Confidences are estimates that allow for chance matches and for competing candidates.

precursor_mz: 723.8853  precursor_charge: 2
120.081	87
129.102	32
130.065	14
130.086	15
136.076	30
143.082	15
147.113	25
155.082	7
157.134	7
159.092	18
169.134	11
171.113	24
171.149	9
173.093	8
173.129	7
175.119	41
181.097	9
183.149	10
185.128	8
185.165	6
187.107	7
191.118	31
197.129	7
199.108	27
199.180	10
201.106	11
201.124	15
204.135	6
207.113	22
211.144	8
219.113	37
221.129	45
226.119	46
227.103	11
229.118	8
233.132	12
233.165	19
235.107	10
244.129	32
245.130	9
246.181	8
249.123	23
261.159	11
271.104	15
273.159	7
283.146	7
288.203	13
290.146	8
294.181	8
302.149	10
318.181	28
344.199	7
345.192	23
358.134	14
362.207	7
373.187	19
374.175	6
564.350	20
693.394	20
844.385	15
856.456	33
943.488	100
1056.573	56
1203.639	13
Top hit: AATFLSYEYLLR
Est. probability: 0.99
Modified residues: none
Error: +0.4 ppm
Explained intensity: 56%
Bonds covered: 9 of 11
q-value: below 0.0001
Species: Mus musculus
Termini: one end was not made by the enzyme
Order taken from the database: Y9-L10
Explained peaks: 943.488 -> y7, 120.081 -> F immonium, 1056.573 -> y8, 226.119 -> b3-H2O, 221.129 -> int. TF-CO, 175.119 -> y1, 856.456 -> y6, 244.129 -> b3, 136.076 -> Y immonium, 249.123 -> int. TF, 564.350 -> y4, 693.394 -> y5, 233.165 -> int. FL-CO, 373.187 -> b4-H2O, 201.124 -> int. LS, 143.082 -> b2, 288.203 -> y2, 1203.639 -> y9, 261.159 -> int. FL, 245.130 -> b3 isotope, 173.093 -> int. AT, 362.207 -> int. TFL, 344.199 -> int. TFL-H2O, 155.082 -> int. AT-H2O, 173.129 -> int. LS-CO

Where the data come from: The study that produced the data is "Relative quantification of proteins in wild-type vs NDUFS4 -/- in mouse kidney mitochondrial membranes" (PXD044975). Taxonomy: Mus musculus. The sample: material: kidney mitochondrial membranes; genotype: wild type; health: healthy; time: age 4-5 weeks. The protease used was trypsin. The instrument was Q Exactive HF, and the fragmentation method was HCD.